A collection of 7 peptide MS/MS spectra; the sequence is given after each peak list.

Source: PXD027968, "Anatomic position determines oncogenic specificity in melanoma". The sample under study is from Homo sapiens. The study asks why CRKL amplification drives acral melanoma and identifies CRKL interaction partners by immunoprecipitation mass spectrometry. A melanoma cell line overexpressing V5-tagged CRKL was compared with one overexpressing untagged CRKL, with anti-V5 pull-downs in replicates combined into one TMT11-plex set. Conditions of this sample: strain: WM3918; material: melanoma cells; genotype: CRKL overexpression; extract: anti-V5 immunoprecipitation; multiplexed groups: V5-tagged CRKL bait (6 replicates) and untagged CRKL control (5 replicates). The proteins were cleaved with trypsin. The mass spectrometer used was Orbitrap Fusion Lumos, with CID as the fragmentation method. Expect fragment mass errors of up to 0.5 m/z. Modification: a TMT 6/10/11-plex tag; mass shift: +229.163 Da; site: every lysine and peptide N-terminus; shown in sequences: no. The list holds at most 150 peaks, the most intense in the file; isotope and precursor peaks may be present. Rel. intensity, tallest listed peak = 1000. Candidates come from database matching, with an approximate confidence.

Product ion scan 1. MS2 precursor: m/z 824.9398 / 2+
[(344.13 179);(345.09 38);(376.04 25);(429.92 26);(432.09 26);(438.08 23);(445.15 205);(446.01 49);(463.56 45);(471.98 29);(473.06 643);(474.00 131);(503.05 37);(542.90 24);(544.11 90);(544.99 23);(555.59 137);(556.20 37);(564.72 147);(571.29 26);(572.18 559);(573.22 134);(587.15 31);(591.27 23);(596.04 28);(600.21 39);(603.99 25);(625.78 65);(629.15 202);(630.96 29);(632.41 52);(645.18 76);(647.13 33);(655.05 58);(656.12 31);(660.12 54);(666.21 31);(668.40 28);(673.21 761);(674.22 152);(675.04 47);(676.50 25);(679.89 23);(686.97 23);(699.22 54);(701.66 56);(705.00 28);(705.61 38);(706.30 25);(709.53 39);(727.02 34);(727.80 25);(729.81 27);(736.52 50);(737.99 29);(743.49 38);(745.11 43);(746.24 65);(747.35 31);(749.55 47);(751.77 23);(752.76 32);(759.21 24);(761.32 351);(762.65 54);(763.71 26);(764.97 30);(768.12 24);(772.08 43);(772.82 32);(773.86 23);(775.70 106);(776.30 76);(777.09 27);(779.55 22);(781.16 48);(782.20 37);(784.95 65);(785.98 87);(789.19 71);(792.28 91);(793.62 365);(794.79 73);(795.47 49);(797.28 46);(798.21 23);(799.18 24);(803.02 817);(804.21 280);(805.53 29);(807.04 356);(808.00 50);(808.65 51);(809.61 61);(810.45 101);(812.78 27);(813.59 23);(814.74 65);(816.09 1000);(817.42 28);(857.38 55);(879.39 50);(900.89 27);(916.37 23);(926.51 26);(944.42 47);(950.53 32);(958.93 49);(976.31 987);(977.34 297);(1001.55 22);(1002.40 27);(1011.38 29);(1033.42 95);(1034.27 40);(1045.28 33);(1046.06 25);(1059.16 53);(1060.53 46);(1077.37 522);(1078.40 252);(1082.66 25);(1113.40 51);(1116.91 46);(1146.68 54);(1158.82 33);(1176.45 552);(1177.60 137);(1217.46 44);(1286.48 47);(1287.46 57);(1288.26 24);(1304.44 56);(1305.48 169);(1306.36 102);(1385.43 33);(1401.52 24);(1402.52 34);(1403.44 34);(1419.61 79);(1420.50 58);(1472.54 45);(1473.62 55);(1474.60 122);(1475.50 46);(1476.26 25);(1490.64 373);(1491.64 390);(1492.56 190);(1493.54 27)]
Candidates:
* NEVTPSSTTASVAR, 0.99
Labelled peaks: {"344.13": "b1", "345.09": "y3", "432.09": "y4", "445.15": "a2", "473.06": "b2", "474.00": "b2 isotope", "503.05": "y5", "544.11": "a3", "572.18": "b3", "573.22": "b3 isotope", "587.15": "y6-NH3", "645.18": "a4", "673.21": "b4", "674.22": "b4 isotope", "792.28": "y8", "816.09": "precursor-H2O++", "857.38": "b6", "879.39": "y9", "944.42": "b7", "976.31": "y10", "977.34": "y10 isotope", "1077.37": "y11", "1078.40": "y11 isotope", "1176.45": "y12", "1177.60": "y12 isotope", "1217.46": "b10", "1286.48": "b11-H2O", "1304.44": "b11", "1305.48": "y13", "1306.36": "y13 isotope", "1474.60": "b13", "1475.50": "b13 isotope"}

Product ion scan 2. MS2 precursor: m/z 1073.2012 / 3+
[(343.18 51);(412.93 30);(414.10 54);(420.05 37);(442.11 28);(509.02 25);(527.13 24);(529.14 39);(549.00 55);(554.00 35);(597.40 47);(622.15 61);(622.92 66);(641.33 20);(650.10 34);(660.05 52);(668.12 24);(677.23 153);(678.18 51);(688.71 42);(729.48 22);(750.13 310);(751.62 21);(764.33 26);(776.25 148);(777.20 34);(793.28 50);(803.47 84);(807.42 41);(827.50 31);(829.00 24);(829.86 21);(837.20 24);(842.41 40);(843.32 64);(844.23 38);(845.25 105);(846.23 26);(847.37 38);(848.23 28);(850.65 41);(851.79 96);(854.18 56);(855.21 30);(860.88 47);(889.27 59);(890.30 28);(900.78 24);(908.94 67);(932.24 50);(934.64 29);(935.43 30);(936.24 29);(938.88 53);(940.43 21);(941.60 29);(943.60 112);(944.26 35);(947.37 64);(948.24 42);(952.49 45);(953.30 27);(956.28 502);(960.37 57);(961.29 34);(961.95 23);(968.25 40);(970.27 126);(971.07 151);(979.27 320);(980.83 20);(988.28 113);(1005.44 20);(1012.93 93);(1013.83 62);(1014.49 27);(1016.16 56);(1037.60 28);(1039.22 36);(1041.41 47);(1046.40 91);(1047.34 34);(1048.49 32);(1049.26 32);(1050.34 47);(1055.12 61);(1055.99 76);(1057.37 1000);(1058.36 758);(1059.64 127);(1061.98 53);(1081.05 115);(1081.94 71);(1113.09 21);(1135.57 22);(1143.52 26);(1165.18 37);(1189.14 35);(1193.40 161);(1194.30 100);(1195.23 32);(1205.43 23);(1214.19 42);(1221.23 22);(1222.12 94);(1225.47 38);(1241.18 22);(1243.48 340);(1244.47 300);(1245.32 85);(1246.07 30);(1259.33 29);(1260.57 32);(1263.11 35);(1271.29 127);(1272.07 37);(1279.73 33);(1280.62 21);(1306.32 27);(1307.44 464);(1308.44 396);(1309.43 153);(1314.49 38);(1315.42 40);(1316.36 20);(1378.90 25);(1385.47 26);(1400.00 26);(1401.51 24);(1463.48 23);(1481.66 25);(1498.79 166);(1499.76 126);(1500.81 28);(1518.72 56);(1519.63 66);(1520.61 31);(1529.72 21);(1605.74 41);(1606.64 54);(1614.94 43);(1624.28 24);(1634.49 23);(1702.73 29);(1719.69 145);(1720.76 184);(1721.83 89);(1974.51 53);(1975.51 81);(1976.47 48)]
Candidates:
* IGPGSGFSNFNPNSNPSAWPALVQEGTSR, 0.99
Labelled peaks: {"343.18": "b1", "420.05": "y4", "549.00": "y5", "641.33": "b5", "677.23": "y6", "678.18": "y6 isotope", "750.13": "y14++", "776.25": "y7", "777.20": "y7 isotope", "803.47": "b14++", "845.25": "b7", "846.23": "b7 isotope", "851.79": "b15-H2O++ or b15-NH3++", "889.27": "y8", "890.30": "y8 isotope", "932.24": "b8", "943.60": "b17-H2O++", "956.28": "y18++", "960.37": "y9", "961.29": "y9 isotope", "979.27": "b18-H2O++", "988.28": "b18++", "1012.93": "y19++", "1046.40": "b9", "1047.34": "b9 isotope", "1057.37": "y10", "1058.36": "y10 isotope", "1081.05": "b19++", "1143.52": "y21++", "1193.40": "b10", "1194.30": "b10 isotope", "1243.48": "y11", "1244.47": "y11 isotope", "1260.57": "y23++", "1271.29": "b23++", "1307.44": "b11", "1308.44": "b11 isotope", "1314.49": "y12", "1401.51": "y13", "1498.79": "y14", "1499.76": "y14 isotope", "1518.72": "b13", "1519.63": "b13 isotope", "1605.74": "b14", "1719.69": "b15", "1720.76": "b15 isotope"}

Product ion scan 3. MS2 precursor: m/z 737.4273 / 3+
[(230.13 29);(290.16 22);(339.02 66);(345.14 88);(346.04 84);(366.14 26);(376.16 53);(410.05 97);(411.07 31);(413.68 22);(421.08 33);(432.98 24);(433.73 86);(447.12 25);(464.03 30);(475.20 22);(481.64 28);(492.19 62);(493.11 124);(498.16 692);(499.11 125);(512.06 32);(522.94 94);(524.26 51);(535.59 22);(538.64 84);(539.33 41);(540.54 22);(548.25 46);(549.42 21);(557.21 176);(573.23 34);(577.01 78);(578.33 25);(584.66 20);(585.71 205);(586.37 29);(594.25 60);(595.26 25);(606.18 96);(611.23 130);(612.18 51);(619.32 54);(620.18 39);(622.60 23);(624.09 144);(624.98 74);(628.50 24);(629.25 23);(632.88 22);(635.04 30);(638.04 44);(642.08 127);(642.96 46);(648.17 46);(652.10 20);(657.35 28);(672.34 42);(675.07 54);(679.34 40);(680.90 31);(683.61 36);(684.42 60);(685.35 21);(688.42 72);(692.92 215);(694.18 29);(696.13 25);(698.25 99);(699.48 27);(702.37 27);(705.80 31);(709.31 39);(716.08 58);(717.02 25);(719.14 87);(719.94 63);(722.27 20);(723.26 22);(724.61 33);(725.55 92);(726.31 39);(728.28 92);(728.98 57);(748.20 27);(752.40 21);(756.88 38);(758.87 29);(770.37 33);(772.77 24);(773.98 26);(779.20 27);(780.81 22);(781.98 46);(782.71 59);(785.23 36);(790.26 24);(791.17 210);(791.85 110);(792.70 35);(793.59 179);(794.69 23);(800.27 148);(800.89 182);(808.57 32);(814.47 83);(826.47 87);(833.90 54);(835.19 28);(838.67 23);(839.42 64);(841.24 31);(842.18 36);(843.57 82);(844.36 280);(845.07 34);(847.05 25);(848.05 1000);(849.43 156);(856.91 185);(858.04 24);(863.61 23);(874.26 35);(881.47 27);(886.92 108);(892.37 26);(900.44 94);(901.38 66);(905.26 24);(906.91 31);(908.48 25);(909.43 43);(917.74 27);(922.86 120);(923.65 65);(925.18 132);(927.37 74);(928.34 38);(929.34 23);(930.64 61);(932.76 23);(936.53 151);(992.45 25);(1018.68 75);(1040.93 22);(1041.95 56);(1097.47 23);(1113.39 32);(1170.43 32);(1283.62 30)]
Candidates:
* LQDALASNAGLTQSIPILR, 0.90
Labelled peaks: {"498.16": "y4", "499.11": "y4 isotope", "557.21": "b9++", "585.71": "b10++", "611.23": "y5", "612.18": "y5 isotope", "642.08": "y12++ or b11++", "657.35": "b4", "692.92": "b12++", "698.25": "y6", "770.37": "b5", "800.89": "b14++", "826.47": "y7", "848.05": "b15-H2O++", "856.91": "b15++", "900.44": "a7", "927.37": "y8", "1097.47": "y10", "1113.39": "b9", "1170.43": "b10", "1283.62": "b11"}

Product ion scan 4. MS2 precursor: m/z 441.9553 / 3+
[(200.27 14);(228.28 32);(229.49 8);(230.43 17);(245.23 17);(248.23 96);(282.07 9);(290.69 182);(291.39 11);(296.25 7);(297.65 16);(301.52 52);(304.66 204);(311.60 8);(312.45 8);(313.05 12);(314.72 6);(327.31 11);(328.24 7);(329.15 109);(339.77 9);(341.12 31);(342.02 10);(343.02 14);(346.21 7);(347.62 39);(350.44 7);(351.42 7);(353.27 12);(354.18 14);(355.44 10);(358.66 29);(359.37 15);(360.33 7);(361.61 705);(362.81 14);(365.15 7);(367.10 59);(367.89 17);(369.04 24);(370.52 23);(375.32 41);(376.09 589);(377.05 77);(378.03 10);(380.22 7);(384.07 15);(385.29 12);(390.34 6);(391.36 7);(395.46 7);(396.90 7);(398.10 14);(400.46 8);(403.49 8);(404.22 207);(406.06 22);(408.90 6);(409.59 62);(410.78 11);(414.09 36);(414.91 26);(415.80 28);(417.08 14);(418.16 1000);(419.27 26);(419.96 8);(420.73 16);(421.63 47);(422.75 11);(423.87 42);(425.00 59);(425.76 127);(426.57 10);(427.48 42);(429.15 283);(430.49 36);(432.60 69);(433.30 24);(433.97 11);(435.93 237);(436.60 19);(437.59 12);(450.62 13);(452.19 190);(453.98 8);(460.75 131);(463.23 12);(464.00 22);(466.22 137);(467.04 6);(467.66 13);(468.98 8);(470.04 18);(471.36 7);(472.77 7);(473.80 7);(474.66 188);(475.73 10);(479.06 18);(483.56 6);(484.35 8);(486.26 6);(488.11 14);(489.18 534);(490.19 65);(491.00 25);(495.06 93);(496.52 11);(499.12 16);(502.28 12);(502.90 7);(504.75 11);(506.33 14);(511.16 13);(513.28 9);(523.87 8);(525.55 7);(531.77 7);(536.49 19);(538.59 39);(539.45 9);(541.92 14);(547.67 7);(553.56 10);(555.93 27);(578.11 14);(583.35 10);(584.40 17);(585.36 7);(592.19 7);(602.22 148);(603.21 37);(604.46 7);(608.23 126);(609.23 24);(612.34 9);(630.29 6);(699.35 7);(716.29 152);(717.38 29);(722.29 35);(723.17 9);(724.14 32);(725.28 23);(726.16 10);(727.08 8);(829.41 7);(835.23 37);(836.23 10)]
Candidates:
* QHVQILK, 0.85
Labelled peaks: {"248.23": "b2++", "361.61": "b4++", "376.09": "y1", "377.05": "y1 isotope", "418.16": "b5++", "435.93": "precursor-H2O+++", "466.22": "b6-NH3++ or b6-H2O++", "474.66": "b6++", "489.18": "y2", "490.19": "y2 isotope", "495.06": "b2", "602.22": "y3", "603.21": "y3 isotope", "722.29": "b4", "723.17": "b4 isotope", "835.23": "b5", "836.23": "b5 isotope"}

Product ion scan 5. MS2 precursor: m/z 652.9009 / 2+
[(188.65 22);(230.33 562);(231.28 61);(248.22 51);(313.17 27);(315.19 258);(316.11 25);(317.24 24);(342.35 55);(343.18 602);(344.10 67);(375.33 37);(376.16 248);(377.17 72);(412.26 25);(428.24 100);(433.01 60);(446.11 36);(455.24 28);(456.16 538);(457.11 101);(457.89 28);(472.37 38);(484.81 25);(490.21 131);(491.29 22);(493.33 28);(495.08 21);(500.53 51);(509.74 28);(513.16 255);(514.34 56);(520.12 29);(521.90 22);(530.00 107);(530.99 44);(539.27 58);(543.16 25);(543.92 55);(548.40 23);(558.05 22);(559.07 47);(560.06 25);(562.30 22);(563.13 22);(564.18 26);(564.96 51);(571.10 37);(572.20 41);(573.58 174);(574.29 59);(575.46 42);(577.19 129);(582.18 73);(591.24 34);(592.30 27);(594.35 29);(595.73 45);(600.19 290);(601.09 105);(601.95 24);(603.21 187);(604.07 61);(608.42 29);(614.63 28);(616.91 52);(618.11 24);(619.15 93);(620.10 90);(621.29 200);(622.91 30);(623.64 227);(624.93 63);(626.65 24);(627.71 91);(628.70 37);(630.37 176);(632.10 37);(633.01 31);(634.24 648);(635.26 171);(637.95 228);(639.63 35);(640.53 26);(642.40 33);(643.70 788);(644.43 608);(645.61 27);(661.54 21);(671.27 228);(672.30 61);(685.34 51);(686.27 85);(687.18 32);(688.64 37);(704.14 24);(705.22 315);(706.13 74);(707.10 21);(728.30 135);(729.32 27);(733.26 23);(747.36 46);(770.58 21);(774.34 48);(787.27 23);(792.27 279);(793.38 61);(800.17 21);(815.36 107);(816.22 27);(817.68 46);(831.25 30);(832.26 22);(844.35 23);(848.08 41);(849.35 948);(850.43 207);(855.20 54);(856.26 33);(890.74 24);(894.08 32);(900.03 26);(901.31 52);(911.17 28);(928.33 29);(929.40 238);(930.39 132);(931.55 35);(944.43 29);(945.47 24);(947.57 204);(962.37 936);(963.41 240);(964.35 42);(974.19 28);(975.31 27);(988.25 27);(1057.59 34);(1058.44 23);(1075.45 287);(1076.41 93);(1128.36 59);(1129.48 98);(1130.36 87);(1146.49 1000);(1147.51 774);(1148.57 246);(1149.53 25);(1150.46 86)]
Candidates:
* LLGSAGSNK, 0.99
Labelled peaks: {"315.19": "a1", "343.18": "b1", "376.16": "y1", "377.17": "y1 isotope", "428.24": "a2", "456.16": "b2", "457.11": "b2 isotope", "490.21": "y2", "491.29": "y2 isotope", "513.16": "b3", "514.34": "b3 isotope", "577.19": "y3", "582.18": "b4-H2O", "600.19": "b4", "601.09": "b4 isotope", "634.24": "y4", "635.26": "y4 isotope", "643.70": "precursor-H2O++", "671.27": "b5", "672.30": "b5 isotope", "705.22": "y5", "706.13": "y5 isotope", "728.30": "b6", "729.32": "b6 isotope", "792.27": "y6", "793.38": "y6 isotope", "815.36": "b7", "816.22": "b7 isotope", "849.35": "y7", "850.43": "y7 isotope", "929.40": "b8", "930.39": "b8 isotope", "944.43": "y8-H2O", "962.37": "y8", "963.41": "y8 isotope"}

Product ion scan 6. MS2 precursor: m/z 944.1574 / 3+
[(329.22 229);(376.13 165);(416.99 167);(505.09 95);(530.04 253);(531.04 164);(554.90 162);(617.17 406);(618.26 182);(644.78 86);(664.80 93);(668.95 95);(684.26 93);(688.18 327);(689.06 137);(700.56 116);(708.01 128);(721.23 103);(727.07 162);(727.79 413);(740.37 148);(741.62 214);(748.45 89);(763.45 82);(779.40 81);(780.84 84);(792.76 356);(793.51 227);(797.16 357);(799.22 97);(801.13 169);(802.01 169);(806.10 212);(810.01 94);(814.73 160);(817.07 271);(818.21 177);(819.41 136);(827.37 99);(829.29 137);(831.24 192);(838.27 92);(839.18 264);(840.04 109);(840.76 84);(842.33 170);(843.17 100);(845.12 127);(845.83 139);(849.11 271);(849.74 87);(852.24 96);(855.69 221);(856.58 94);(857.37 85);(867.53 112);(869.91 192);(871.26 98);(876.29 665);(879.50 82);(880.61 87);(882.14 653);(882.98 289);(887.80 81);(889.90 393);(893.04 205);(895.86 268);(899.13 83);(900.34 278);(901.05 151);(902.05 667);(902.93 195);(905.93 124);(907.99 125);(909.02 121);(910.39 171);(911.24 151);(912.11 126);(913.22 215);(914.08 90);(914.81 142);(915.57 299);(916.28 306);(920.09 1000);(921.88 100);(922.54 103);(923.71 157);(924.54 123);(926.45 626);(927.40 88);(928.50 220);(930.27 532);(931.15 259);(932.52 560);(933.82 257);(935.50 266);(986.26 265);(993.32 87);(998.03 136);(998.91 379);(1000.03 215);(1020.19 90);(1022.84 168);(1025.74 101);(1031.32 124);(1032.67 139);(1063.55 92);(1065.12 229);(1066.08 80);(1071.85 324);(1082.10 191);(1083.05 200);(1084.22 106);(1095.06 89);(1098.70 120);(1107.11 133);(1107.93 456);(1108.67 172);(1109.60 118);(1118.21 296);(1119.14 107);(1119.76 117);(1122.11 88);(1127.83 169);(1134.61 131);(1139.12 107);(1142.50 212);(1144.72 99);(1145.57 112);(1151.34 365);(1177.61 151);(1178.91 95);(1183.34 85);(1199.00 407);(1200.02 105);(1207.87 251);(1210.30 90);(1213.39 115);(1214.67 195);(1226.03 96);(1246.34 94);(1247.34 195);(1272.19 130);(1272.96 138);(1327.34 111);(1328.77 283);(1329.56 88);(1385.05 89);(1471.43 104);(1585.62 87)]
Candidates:
* VPQSVVDEEDSGLQSTLEASLELR, 0.90
Labelled peaks: {"416.99": "y3", "530.04": "y4", "617.17": "y5", "618.26": "y5 isotope", "688.18": "y6", "689.06": "y6 isotope", "740.37": "b5", "792.76": "b13++", "810.01": "y15++", "900.34": "b15++", "930.27": "y8", "931.15": "y8 isotope", "1031.32": "y9", "1071.85": "b18++", "1107.93": "b19++", "1139.12": "y21++", "1151.34": "b20++", "1246.34": "y11", "1272.19": "b22++", "1327.34": "b10", "1328.77": "b23++", "1471.43": "b12"}

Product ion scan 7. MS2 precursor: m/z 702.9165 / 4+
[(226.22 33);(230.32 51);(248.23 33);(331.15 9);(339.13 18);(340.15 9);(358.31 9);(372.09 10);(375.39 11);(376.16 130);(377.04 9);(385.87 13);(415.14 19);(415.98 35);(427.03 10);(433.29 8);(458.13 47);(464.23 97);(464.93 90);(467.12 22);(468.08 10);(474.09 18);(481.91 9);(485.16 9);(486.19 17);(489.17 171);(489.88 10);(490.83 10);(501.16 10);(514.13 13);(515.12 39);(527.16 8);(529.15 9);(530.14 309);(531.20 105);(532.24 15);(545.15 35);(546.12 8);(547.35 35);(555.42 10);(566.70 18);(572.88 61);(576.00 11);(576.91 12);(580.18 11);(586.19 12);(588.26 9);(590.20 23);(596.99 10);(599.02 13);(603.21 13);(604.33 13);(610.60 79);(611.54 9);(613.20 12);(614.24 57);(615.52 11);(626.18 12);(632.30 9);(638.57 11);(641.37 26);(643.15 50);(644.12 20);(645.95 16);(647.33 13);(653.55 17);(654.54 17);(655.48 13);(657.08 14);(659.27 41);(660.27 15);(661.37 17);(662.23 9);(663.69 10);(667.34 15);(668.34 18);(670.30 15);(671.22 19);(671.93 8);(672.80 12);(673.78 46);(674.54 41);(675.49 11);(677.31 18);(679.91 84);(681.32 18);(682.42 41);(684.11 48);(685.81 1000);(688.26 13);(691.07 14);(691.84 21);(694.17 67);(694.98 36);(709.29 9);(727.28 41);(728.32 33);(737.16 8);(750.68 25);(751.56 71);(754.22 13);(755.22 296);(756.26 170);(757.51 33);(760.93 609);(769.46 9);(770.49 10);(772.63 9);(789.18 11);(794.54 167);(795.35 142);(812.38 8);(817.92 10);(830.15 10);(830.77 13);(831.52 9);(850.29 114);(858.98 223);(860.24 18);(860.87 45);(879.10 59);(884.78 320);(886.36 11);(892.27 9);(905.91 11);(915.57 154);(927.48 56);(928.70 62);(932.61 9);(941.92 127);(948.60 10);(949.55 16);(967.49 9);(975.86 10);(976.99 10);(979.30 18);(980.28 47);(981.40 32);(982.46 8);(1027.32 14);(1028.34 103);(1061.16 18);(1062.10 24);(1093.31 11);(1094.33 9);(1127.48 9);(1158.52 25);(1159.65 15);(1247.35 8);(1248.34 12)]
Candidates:
* GQDPGAPQLQSESKPPKK, 0.99
Labelled peaks: {"376.16": "y1", "377.04": "y1 isotope", "464.23": "y4++", "530.14": "b3", "531.20": "b3 isotope", "547.35": "b9++", "684.11": "b5", "685.81": "y12+++", "755.22": "b6", "756.26": "b6 isotope", "760.93": "y15+++", "794.54": "y8++", "858.98": "y9++", "915.57": "y10++", "927.48": "y4", "941.92": "b14++", "980.28": "b8", "981.40": "b8 isotope"}